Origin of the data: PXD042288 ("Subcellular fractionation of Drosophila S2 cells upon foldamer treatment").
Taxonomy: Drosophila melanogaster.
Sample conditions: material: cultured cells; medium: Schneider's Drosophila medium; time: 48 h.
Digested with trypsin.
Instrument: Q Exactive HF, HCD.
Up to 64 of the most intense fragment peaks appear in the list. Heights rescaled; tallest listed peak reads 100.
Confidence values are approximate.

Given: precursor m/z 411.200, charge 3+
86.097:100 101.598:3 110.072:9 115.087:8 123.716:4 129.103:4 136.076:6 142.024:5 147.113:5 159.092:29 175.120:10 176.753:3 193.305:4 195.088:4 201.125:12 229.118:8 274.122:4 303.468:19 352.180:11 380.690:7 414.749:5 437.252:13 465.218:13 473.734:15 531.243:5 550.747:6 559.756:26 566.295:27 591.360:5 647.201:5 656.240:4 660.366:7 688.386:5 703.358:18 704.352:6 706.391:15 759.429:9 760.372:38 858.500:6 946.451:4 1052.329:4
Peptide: IGDWGHEYVR, confident
PTMs: none; Elemental formula: C56H78N16O16; Bond coverage: 8 of 9; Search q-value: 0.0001; Taxon: Drosophila melanogaster; Measured neutral mass: 1230.578 Da; Order not fixed by the main ion series: Y8-V9
Ions assigned: 86.097 = immonium L/I, 110.072 = immonium H, 136.076 = immonium Y, 159.092 = immonium W, 175.120 = y1, 195.088 = internal GH, 352.180 = y5^2, 380.690 = y6^2, 437.252 = y3, 465.218 = y7-NH3^2, 473.734 = y7^2, 531.243 = y8^2, 550.747 = y9-H2O^2, 559.756 = y9^2, 566.295 = y4, 703.358 = y5, 760.372 = y6, 946.451 = y7